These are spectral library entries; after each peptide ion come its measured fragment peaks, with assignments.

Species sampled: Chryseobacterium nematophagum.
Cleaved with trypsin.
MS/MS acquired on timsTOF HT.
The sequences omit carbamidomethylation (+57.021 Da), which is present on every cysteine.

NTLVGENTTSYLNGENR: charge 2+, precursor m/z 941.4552
[272.168, 3],[293.161, 1],[311.168, 4] b3-H2O,[312.179, 3],[329.173, 2],
[329.183, 9] b3,[428.253, 6] b4,[441.179, 2],[475.224, 9] y4,[569.307, 1],
[589.269, 6] y5,[589.278, 6],[614.306, 2],[614.318, 5] b6,[672.840, 2],
[673.339, 2],[694.308, 2],[702.360, 10] y6,[709.308, 2],[728.355, 3] b7,
[745.361, 2],[745.396, 1],[746.360, 2],[750.355, 2],[763.336, 2],
[769.354, 2],[804.354, 2],[805.322, 3],[824.384, 3],[852.429, 2],
[852.954, 2],[859.871, 2],[862.926, 2],[865.411, 4],[865.421, 7] y7,
[866.936, 3],[870.379, 2],[882.935, 2],[889.421, 2],[899.433, 2],
[905.904, 2],[908.925, 2],[910.458, 2],[911.944, 2],[912.390, 2],
[913.417, 2],[913.428, 2] b9-NH3,[920.922, 2],[924.411, 2],[931.915, 12],
[931.943, 16],[932.877, 2],[944.952, 2],[947.435, 2],[952.435, 3] y8,
[953.458, 5],[998.484, 1],[999.459, 2] b10-H2O,[1053.494, 8] y9,[1122.206, 2],
[1145.526, 2],[1154.540, 2] y10,[1268.559, 2],[1268.601, 3] y11,[1269.591, 3],
[1417.639, 4],[1438.649, 2],[1454.631, 10],[1454.657, 11] y13,[1535.709, 3] y14-H2O,
[1553.712, 5] y14,[1553.729, 10],[1553.736, 2],[1655.836, 2],[1656.797, 7],
[1666.807, 8] y15,[1719.815, 4],[1731.840, 5],[1749.775, 3],[1766.850, 3],
[1787.801, 2],[1801.879, 4],[1803.854, 3],[1808.878, 4],[1818.786, 3],
[1818.864, 4],[1827.853, 2],[1846.876, 6],[1846.883, 6],[1861.833, 3],
[1864.827, 14],[1865.882, 13],[1879.833, 20],[1879.911, 100],[1880.689, 2],
[1881.800, 14],[1881.861, 89],[1883.764, 8],[1884.937, 18],[1884.960, 11]
Confidence: 99%